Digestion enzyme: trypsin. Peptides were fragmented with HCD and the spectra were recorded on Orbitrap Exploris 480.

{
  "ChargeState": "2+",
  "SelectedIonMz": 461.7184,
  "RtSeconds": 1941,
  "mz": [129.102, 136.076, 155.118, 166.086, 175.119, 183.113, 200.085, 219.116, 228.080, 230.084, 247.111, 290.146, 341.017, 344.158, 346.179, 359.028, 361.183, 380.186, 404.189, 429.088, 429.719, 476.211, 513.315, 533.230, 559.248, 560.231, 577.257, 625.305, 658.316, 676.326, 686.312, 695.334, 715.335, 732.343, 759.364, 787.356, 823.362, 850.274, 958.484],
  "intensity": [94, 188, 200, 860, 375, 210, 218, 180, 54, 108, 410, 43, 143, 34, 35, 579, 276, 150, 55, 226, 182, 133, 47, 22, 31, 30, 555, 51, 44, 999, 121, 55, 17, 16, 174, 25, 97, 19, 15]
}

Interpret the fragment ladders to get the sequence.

Precursor neutral mass is 921.422 Da (m/z 461.7184, charge state 2+).

y ladder as read from the C-terminus, with water plus a proton (19.018) as the base:
y1 175.119: +156.101 = R
y2 290.146: +115.027 = D
y3 361.183: +71.037 = A
y4 476.211: +115.028 = D
y5 577.257: +101.046 = T
y6 676.326: +99.069 = V
y7 823.362: +147.036 = M(+15.99)
Subtract the last y ion from the whole peptide (MH+): 99.07 = V

b ladder (N-terminus first), start = proton (1.007):
b2 247.111: +246.104 = a gap that could be M(+15.99) + V
b3 346.179: +99.068 = V

So the match is VM[Oxidation]VTDADR, and its mass works out to 921.423 Da.

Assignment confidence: firm, 99%
Fragment assignments: 175.12 is y1 | 183.11 is b2-CH4SO | 219.12 is a2 | 247.11 is b2 | 290.15 is y2 | 344.16 is y3-NH3 | 346.18 is b3 | 361.18 is y3 | 429.72 is precursor-CH4SO²⁺ | 476.21 is y4 | 559.25 is y5-H2O | 560.23 is y5-NH3 | 577.26 is y5 | 658.32 is y6-H2O | 676.33 is y6 | 759.36 is y7-CH4SO | 823.36 is y7